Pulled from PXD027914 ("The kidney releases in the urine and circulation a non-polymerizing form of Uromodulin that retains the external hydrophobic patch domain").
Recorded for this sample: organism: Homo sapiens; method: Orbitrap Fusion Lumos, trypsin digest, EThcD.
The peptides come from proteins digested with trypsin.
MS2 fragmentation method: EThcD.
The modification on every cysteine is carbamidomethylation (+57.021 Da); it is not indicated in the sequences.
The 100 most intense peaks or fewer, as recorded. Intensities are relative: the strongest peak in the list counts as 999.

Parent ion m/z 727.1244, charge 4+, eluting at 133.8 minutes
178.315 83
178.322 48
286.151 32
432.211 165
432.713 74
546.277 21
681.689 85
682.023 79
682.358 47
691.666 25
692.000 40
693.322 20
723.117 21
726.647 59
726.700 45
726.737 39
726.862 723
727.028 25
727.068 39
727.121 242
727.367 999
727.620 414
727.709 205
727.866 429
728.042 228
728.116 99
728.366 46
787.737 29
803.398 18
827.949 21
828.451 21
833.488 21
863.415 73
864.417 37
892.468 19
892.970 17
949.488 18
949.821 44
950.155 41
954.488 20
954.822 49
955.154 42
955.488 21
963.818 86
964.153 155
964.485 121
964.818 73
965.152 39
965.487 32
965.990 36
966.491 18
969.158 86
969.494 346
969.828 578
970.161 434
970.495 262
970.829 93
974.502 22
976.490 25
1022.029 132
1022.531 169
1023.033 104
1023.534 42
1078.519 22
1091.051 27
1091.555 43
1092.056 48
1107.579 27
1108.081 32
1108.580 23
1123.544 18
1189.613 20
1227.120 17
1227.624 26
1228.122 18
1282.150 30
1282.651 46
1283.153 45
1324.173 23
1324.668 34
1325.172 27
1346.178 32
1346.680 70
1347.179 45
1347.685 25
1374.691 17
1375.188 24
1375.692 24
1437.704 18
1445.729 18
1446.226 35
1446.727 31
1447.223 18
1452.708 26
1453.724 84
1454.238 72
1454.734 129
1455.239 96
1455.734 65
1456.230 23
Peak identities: 432.211 y7²⁺ | 432.713 y7²⁺ iso1 | 546.277 y4 | 681.689 b19³⁺ | 682.023 b19³⁺ iso1 | 682.358 b19³⁺ iso2 | 691.666 y18³⁺ | 692.000 y18³⁺ iso1 | 693.322 z5 | 727.121 parent⁴⁺ | 803.398 y13²⁺ | 827.949 c16²⁺ | 828.451 c16²⁺ iso1 | 833.488 b8 | 863.415 y7 | 864.417 y7 iso1 | 892.468 c17²⁺ | 892.970 c17²⁺ iso1 | 969.158 parent³⁺ | 976.490 y8 | 1022.029 b19²⁺ | 1022.531 b19²⁺ iso1 | 1023.033 b19²⁺ iso2 | 1023.534 b19²⁺ iso3 | 1078.519 z19²⁺ | 1107.579 c21²⁺ | 1108.081 c21²⁺ iso1 | 1108.580 c21²⁺ iso2 | 1123.544 z9 | 1227.120 z22²⁺ | 1227.624 z22²⁺ iso1 | 1228.122 z22²⁺ iso2 | 1282.150 c23²⁺ | 1282.651 c23²⁺ iso1 | 1283.153 c23²⁺ iso2 | 1346.178 c24²⁺ | 1346.680 c24²⁺ iso1 | 1347.179 c24²⁺ iso2 | 1347.685 c24²⁺ iso3 | 1374.691 c25²⁺ | 1375.188 c25²⁺ iso1 | 1375.692 c25²⁺ iso2
Proposed peptide: EGIHALLVPSADPHLSEYLPGYWQGR
Match confidence: 0.99
Other possibilities: none close
Error: +4.3 ppm | Matched intensity: 23% | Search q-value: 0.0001 | Observed mass: 2904.468 Da | Residues the ladder does not order: E1-H4, A5-L7, P9-P13, H14-S16, P20-G21